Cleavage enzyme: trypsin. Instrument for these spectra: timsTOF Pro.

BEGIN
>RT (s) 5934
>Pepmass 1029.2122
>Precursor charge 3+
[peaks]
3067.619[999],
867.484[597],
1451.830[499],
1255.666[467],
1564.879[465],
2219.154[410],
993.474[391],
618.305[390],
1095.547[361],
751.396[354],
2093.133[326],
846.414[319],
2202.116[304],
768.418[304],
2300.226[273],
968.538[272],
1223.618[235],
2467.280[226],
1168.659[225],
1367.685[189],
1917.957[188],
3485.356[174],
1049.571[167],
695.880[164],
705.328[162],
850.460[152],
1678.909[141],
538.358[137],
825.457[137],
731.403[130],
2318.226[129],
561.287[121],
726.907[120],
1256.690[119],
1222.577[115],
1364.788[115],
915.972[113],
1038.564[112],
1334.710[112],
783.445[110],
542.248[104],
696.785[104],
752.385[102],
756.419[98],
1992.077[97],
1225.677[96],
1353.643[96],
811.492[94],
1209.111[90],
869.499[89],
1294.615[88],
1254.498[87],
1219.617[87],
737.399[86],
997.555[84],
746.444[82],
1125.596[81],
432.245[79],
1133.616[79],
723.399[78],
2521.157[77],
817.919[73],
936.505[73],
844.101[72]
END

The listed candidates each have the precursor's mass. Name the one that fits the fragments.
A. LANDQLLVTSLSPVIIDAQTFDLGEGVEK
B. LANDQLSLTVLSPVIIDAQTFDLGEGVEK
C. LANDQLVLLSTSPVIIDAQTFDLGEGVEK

The peptide is LANDQLLVTSLSPVIIDAQTFDLGEGVEK (A). Matched b and y ions stand at 22 for A, 17 for B and 19 for C.

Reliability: almost certain, 99%
Explained peaks: {"y4": 432.245, "b5": 542.248, "y5": 561.287, "y6": 618.305, "y7": 731.403, "b7-NH3": 751.396, "b7": 768.418, "y15++": 817.919, "y8": 846.414, "b8-NH3": 850.460, "b8": 867.484, "y17++": 915.972, "b9": 968.538, "y9": 993.474, "b10-NH3": 1038.564, "b11": 1168.659, "y11": 1222.577, "b12": 1255.666, "b13-H2O": 1334.710, "b14": 1451.830, "b15": 1564.879, "y18": 1917.957, "b19": 1992.077, "b20": 2093.133, "y21-NH3": 2202.116, "y21": 2219.154, "y22-H2O": 2300.226, "y22": 2318.226}